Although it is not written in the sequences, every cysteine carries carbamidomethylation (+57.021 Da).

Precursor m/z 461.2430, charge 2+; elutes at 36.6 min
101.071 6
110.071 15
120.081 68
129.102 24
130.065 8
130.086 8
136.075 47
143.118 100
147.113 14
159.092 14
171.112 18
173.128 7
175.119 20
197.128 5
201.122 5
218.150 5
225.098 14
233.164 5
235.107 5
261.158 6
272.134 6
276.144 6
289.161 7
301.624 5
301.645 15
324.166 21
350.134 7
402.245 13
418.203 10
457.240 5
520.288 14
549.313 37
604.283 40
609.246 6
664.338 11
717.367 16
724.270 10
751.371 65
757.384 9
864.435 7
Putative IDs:
* GISDFLNR, 0.99
Precursor mass error: -0.1 ppm
Intensity explained: 53%
Cleavages seen: 6 of 7
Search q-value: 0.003
Specificity: one end was not made by the enzyme
Order not shown by the fragments: G1-I2
Explained peaks: 175.119: y(1) +R, 289.161: y(2) +N, 402.245: y(3) +L, 549.313: y(4) +F, 664.338: y(5) +D, 751.371: y(6) +S, 171.112: b(2) +GI, 272.134: y(2)-NH3, 143.118: a(2), 173.128: internal-IS-CO, 201.122: internal-IS, 233.164: internal-FL-CO, 261.158: internal-FL, 350.134: internal-SDF, 120.081: imm F

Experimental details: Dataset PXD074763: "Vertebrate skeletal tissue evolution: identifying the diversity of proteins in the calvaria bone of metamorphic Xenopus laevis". This one is from Xenopus laevis. Recorded for this sample: material: calvaria bone (frontoparietal); time: stage NF60 (metamorphic tadpole). Proteolytic enzyme: trypsin. Note that the data were acquired on Q Exactive HF-X with HCD fragmentation.